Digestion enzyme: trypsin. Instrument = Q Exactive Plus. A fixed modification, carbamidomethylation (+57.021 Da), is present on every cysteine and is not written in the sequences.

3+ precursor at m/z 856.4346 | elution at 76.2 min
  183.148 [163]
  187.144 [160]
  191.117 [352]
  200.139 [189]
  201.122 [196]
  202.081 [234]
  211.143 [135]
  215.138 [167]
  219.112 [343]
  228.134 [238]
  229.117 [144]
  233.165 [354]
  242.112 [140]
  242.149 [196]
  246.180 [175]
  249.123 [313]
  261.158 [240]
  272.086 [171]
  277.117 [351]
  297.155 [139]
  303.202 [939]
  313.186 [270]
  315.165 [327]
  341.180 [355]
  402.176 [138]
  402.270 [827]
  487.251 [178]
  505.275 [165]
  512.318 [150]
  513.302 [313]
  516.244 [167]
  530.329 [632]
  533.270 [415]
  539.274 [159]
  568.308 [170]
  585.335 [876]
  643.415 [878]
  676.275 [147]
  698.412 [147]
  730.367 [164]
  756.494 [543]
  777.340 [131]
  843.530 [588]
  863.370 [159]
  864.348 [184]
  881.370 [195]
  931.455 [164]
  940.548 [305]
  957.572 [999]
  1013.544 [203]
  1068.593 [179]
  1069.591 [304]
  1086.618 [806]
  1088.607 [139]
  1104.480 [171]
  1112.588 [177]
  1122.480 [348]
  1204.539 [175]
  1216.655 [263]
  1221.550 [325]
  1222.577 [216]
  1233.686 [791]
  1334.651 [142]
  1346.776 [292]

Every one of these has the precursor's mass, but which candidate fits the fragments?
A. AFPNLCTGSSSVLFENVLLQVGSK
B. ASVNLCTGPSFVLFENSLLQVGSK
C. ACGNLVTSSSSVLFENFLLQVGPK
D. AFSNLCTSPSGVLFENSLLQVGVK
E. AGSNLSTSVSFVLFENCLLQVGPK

AFSNLCTSPSGVLFENSLLQVGVK, option D.

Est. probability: 0.90
Fragment ions:
a2 191.117
internal NL-28 200.139
internal SL 201.122
internal SN 202.081
b2 219.112
internal NL 228.134
internal LF-28 233.165
internal PSG 242.112
internal LQ 242.149
y2 246.180
internal FE-28 249.123
internal LF 261.158
internal FE 277.117
internal SNL-18 297.155
y3 303.202
internal SNL 315.165
internal PSGV 341.180
b4-18 402.176
y4 402.270
a5 505.275
y5-17 513.302
b5-17 516.244
y5 530.329
b5 533.270
y6 643.415
b6-17 676.275
y7 756.494
y8 843.530
b8-18 863.370
b8-17 864.348
b8 881.370
y9-17 940.548
y9 957.572
y10-18 1068.593
y10-17 1069.591
y10 1086.618
b11-18 1104.480
b11 1122.480
b12-17 1204.539
y11-17 1216.655
b12 1221.550
y11 1233.686
b13 1334.651
y12 1346.776